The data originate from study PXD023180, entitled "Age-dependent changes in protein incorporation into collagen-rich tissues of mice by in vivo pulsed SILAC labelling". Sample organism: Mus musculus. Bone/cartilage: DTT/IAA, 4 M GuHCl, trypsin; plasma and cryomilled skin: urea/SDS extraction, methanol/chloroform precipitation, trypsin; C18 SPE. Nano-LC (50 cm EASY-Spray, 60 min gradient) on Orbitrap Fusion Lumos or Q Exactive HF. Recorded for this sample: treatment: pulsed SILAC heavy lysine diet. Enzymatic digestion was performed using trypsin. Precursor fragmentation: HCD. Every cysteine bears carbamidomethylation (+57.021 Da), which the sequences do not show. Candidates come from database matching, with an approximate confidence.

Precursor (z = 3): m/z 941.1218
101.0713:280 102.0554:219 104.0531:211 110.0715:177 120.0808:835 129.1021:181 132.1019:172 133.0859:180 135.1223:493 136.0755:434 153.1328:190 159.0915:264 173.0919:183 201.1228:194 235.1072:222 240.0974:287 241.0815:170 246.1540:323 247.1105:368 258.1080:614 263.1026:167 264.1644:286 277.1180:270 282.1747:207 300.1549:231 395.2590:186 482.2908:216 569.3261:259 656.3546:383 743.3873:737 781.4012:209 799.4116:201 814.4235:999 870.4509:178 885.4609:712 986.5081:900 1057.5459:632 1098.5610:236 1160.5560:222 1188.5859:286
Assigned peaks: y_1 +K[Label:13C(6)] 153.13, y_2 +E 282.17, y_3 +L 395.26, y_4 +S 482.29, y_5 +S 569.33, y_6 +S 656.35, y_7 +S 743.39, y_8 +A 814.42, y_9 +A 885.46, y_10 +T 986.51, y_11 +A 1057.55, b_2 +EK[Label:13C(6)] 264.16, b_6 799.41, b_7 +A 870.45, b_9 +LD 1098.56, y_1-H2O 135.12, b_2-H2O 246.15, b_6-H2O 781.40, a_1 102.06, int(AT) 173.09, int(SL) 201.12, int(DF-CO) 235.11, int(DF) 263.10, int(FE) 277.12, int(ALD) 300.15, M immonium 104.05, F immonium 120.08, Y immonium 136.08
Rank 1: EK[Label:13C(6)]LCYVALDFENEM[Oxidation]ATAASSSSLEK[Label:13C(6)] 0.90
Formula: C107[13C]12H189N29O45S2
Calculated monoisotopic mass: 2820.3236 Da
Mass error: +7.1 ppm
Matched intensity: 76%
Order not shown by the fragments: E1-K2, L3-V6, L8-D9, F10-M14